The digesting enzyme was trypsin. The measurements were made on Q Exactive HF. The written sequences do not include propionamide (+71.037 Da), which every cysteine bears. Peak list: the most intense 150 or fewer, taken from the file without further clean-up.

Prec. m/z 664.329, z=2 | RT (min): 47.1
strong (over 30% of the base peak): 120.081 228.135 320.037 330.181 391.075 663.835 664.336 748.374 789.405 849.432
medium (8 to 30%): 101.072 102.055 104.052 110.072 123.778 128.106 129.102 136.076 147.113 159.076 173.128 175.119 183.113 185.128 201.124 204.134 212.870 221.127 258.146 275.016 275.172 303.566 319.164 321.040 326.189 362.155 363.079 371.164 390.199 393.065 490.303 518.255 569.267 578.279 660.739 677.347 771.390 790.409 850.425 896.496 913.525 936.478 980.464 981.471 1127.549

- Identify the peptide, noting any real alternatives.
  {"VTFMTAVSSQEK": "firm, 99%"}

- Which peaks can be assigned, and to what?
  101.072 Q immonium, 102.055 E immonium, 104.052 M immonium, 120.081 F immonium, 129.102 y1-H2O, 147.113 y1, 173.128 a2, 183.113 b2-H2O, 201.124 b2, 258.146 y2-H2O, 330.181 b3-H2O, 578.279 y5, 664.336 parent^2+, 677.347 y6, 748.374 y7, 849.432 y8, 980.464 y9, 981.471 y9 isotope, 1127.549 y10

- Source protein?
  Leucyl-cystinyl aminopeptidase (LNPEP, A0A3Q1MG97), residues 219 to 230.

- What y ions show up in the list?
  y1, y5, y6, y7, y8, y9 and y10.

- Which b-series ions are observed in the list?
  b2.